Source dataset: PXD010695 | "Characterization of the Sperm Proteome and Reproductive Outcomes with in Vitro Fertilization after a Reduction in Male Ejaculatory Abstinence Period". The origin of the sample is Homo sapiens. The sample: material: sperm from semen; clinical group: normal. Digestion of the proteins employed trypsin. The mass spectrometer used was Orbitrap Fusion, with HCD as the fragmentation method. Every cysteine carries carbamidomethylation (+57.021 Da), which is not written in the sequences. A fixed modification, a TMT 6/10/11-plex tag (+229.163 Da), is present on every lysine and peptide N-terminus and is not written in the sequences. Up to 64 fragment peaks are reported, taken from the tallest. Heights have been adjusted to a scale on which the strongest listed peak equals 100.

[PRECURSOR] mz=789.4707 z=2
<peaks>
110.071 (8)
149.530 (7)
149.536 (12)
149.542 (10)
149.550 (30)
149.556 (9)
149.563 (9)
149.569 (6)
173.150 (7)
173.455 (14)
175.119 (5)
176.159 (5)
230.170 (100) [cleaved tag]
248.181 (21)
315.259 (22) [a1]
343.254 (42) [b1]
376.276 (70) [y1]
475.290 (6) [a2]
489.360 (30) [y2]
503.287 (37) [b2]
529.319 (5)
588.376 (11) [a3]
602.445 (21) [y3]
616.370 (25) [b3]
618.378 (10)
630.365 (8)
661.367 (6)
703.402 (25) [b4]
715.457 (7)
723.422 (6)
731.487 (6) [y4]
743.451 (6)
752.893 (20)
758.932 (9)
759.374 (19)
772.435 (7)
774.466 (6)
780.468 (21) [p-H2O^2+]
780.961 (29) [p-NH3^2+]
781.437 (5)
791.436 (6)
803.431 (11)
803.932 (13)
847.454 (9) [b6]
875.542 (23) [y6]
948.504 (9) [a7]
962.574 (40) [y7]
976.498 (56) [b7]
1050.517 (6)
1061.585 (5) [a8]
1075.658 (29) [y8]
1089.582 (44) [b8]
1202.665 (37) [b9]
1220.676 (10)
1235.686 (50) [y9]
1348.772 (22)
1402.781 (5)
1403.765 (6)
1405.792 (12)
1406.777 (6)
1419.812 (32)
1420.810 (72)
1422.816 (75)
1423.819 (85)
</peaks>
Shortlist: {"LCLSSGEIIK": "firm"}
PTMs: only the fixed ones
Molecular formula: C64[13C]8H126N14[15N]2O20S
Monoisotopic mass: 1576.9264 Da
Error: +0.3 ppm
Share of listed intensity explained: 55%
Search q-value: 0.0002
Taxon: Homo sapiens
Order not fixed by the main ion series: S5-G6